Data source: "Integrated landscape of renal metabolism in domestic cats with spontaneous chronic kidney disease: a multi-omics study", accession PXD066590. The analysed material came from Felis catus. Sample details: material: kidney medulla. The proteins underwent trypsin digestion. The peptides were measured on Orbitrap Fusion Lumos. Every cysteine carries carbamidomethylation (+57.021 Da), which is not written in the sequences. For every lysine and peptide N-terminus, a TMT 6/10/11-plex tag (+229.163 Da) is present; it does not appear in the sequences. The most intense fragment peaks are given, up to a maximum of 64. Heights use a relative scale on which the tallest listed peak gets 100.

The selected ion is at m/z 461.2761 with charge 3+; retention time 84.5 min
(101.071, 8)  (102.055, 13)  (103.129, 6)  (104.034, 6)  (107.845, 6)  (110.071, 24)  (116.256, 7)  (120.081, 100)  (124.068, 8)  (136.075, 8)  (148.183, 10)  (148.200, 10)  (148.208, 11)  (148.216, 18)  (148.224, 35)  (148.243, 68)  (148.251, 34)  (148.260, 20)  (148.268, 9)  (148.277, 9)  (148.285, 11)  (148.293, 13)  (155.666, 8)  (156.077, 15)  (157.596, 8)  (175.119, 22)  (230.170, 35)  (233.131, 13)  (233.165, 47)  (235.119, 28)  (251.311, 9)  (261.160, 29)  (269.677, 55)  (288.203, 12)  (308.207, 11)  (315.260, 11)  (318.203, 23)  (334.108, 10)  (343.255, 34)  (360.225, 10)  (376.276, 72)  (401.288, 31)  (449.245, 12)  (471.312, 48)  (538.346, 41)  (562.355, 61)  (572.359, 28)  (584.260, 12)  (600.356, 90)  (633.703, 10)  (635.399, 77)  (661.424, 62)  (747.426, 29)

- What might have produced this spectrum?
  IQEFPHILR - high

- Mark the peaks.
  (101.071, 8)[imm Q]  (102.055, 13)[imm E]  (103.129, 6)[unassigned]  (104.034, 6)[unassigned]  (107.845, 6)[unassigned]  (110.071, 24)[imm H]  (116.256, 7)[unassigned]  (120.081, 100)[imm F]  (124.068, 8)[unassigned]  (136.075, 8)[unassigned]  (148.183, 10)[unassigned]  (148.200, 10)[unassigned]  (148.208, 11)[unassigned]  (148.216, 18)[unassigned]  (148.224, 35)[unassigned]  (148.243, 68)[unassigned]  (148.251, 34)[unassigned]  (148.260, 20)[unassigned]  (148.268, 9)[unassigned]  (148.277, 9)[unassigned]  (148.285, 11)[unassigned]  (148.293, 13)[unassigned]  (155.666, 8)[unassigned]  (156.077, 15)[unassigned]  (157.596, 8)[unassigned]  (175.119, 22)[y1]  (230.170, 35)[tag ion]  (233.131, 13)[unassigned]  (233.165, 47)[unassigned]  (235.119, 28)[int. PH]  (251.311, 9)[unassigned]  (261.160, 29)[y4-NH3²⁺]  (269.677, 55)[y4²⁺]  (288.203, 12)[y2]  (308.207, 11)[unassigned]  (315.260, 11)[a1]  (318.203, 23)[y5²⁺]  (334.108, 10)[unassigned]  (343.255, 34)[b1]  (360.225, 10)[unassigned]  (376.276, 72)[unassigned]  (401.288, 31)[y3]  (449.245, 12)[unassigned]  (471.312, 48)[b2]  (538.346, 41)[y4]  (562.355, 61)[unassigned]  (572.359, 28)[a3]  (584.260, 12)[unassigned]  (600.356, 90)[b3]  (633.703, 10)[unassigned]  (635.399, 77)[y5]  (661.424, 62)[unassigned]  (747.426, 29)[b4]

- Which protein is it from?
  Aminopeptidase (ERAP1, A0ABI7WVQ6), residues 865 to 873.

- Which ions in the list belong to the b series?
  b1, b2, b3 and b4.

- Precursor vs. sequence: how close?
  m/z (calc) = 461.2766; error = -1.1 ppm.

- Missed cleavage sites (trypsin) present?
  No.